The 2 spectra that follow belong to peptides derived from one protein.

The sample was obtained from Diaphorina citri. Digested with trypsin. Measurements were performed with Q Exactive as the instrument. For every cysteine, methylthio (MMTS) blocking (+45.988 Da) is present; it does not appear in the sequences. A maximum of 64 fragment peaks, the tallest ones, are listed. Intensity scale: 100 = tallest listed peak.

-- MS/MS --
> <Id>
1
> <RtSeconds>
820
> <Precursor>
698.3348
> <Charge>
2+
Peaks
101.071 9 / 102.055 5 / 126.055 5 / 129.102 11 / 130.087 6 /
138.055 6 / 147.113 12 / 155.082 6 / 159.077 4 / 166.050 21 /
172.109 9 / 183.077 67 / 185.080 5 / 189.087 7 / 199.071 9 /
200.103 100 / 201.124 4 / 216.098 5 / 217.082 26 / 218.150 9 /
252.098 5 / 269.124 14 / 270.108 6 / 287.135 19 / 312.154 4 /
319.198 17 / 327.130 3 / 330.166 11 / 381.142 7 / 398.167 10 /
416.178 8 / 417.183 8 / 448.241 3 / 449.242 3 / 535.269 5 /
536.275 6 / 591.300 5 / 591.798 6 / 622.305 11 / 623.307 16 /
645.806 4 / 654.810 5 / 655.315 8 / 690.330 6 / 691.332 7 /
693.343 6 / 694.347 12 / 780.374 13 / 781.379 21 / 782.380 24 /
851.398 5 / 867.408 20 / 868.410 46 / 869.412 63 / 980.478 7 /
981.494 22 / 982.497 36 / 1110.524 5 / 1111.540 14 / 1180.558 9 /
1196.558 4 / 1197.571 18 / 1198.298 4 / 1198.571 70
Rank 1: AQSELSSASSETAK
Match confidence: 0.99
Annotated peaks: immonium Q (101.071); immonium E (102.055); y(1)-H2O (129.102); y(1)-NH3 (130.087); y(1) (147.113); a(2) (172.109); b(2)-NH3 (183.077); b(2) (200.103); y(2)-NH3 (201.124); y(2) (218.150); b(3)-H2O (269.124); b(3)-NH3 (270.108); b(3) (287.135); SEL-H2O internal (312.154); y(3) (319.198); SEL internal (330.166); b(4)-H2O (398.167); b(4) (416.178); y(4) (448.241); y(5) (535.269); y(6) (622.305); y(7) (693.343); y(8) (780.374); y(9) (867.408); y(12) (1196.558)

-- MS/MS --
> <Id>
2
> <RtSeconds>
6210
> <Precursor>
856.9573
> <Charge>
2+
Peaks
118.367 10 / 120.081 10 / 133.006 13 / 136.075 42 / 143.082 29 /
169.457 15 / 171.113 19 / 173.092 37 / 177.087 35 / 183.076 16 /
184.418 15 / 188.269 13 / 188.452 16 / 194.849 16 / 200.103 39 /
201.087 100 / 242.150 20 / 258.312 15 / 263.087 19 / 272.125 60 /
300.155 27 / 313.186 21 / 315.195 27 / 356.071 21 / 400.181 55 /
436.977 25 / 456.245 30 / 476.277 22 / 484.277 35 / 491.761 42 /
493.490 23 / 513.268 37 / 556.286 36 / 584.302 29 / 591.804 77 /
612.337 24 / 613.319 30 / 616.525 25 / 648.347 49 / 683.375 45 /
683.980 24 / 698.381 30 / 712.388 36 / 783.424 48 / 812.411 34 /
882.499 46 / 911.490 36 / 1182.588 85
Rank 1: AEAQIAVEVAEALVAAAS
Match confidence: 0.99
Annotated peaks: a(2) (173.092); y(2) (177.087); b(2)-H2O (183.076); b(2) (201.087); VAA internal (242.150); b(3) (272.125); AVE internal (300.155); AQI internal (313.186); b(4) (400.181); b(5) (513.268); b(6) (584.302); b(7) (683.375); b(8) (812.411); b(9) (911.490); b(12) (1182.588)

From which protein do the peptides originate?
ATP synthase F(1) complex subunit delta, mitochondrial (LOC103511460, A0A1S3D4R1).

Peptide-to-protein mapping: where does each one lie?
AQSELSSASSETAK (173-186), AEAQIAVEVAEALVAAAS (187-204).

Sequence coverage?
32 out of 204 residues (16%).